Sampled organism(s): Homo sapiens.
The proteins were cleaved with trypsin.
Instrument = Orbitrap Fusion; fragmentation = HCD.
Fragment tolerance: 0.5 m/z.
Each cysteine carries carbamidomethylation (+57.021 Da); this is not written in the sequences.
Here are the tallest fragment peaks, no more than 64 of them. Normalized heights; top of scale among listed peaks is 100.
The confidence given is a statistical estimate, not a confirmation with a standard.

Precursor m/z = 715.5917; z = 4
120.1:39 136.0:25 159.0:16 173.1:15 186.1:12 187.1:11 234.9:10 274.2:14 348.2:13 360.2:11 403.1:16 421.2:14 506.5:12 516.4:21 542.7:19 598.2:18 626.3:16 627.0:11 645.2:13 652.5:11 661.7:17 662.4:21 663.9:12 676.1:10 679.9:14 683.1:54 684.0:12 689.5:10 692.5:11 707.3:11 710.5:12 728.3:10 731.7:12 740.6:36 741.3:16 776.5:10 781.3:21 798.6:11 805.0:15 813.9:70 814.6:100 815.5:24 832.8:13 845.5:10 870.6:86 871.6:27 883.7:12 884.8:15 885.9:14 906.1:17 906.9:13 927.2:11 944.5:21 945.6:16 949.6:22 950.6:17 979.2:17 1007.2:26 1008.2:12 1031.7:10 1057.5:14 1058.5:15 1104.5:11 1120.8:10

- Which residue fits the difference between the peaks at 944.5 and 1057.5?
  That is a gap of 113.0, so it matches leucine or isoleucine (L/I) (residue mass 113.1).

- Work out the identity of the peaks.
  [(360.2, "y3 +QGR"), (652.5, "y5 +EY"), (781.3, "y6 +E"), (944.5, "y7 +Y"), (1057.5, "y8 +L"), (683.1, "y11^2 +LGH"), (740.6, "y12^2 +D"), (870.6, "y14^2 +IF"), (906.1, "y15^2 +A"), (1007.2, "y17^2 +DS"), (274.2, "b2 +WS"), (421.2, "b3 +F"), (662.4, "b5 +LQ"), (1104.5, "b19^2"), (403.1, "b3-H2O"), (805.0, "b14^2 or y13-H2O^2"), (813.9, "y13^2 or y21^3"), (949.6, "y16^2 or b17-H2O^2"), (120.1, "F immonium"), (136.0, "Y immonium"), (945.6, "y7+i")]

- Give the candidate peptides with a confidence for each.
  WSFLQGQDSAIFDLGHLYEEYQGR
Confidence: 0.99

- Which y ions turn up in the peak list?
  y3, y5, y6, y7, y8, y11, y12, y14, y15 and y17.

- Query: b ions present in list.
  b2, b3, b5 and b19.

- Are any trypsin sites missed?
  Missed sites: 0.